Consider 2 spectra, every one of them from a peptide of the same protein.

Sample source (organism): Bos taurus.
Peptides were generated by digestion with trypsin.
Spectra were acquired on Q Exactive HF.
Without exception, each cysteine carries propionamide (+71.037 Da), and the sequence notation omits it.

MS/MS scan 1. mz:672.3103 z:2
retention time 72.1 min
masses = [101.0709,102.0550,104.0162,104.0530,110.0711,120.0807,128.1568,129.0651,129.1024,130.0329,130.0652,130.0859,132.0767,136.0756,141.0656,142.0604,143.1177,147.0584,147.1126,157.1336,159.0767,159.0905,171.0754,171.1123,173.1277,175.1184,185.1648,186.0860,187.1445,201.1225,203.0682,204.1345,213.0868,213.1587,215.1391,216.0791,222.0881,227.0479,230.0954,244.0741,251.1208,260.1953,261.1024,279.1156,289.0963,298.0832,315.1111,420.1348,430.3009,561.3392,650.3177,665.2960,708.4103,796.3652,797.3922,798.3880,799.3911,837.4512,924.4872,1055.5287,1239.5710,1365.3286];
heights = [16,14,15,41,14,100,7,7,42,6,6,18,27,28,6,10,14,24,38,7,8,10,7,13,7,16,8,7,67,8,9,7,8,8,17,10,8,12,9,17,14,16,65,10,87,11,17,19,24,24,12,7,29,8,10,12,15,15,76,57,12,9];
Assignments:
102.06: E immonium
104.05: M immonium
120.08: F immonium
129.10: y1-H2O
130.09: y1-NH3
143.12: int(GL-CO)
147.11: y1
171.11: int(GL)
251.12: int(FM-CO)
260.20: y2
261.10: a2
279.12: int(FM)
289.10: b2
420.13: b3
430.30: y4
561.34: y5
708.41: y6
837.45: y7
924.49: y8
1055.53: y9
Sequence: NCMSEFMGLIK, 99%

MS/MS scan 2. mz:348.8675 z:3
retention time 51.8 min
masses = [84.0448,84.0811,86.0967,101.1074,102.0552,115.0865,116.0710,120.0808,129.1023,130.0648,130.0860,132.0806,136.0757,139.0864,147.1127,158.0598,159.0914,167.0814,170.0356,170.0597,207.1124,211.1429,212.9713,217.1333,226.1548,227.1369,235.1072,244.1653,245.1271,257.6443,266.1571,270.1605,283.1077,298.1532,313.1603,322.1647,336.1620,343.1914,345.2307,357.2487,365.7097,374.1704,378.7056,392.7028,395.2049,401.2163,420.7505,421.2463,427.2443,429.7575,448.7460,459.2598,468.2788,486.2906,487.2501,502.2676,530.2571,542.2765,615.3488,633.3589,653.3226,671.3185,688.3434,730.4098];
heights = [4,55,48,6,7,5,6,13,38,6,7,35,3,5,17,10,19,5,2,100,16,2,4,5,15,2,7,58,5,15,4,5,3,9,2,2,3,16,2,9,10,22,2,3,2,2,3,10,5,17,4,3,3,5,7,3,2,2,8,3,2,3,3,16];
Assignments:
84.04: E-H2O immonium
84.08: K-NH3 immonium
86.10: L/I immonium
101.11: K immonium
102.06: E immonium
120.08: F immonium
129.10: y1-H2O
130.09: y1-NH3
147.11: y1
159.09: W immonium
211.14: int(IP)
217.13: int(PF-CO)
226.15: y2-H2O
227.14: y2-NH3
244.17: y2
245.13: int(PF)
298.15: b2-NH3
336.16: b5-NH3^2+
343.19: precursor-NH3^3+
357.25: y3
365.71: y6^2+
374.17: int(PFE)
392.70: b6-NH3^2+
395.20: b3-NH3
401.22: b6^2+
420.75: y7-H2O^2+
421.25: y7-NH3^2+
429.76: y7^2+
468.28: y4-H2O
486.29: y4
487.25: int(PFEI)
502.27: int(KPFE)
542.28: b4-NH3
615.35: y5-H2O
633.36: y5
671.32: b5-NH3
688.34: b5
730.41: y6
Sequence: WKPFEIPK, 99%

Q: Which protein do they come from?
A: Homogentisate 1,2-dioxygenase (HGD, A0A3Q1N7G4).

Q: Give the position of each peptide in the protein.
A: WKPFEIPK (164-171), NCMSEFMGLIK (404-414).

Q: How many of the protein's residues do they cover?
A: Residues covered: 19; residues in the protein: 512; coverage: 4%.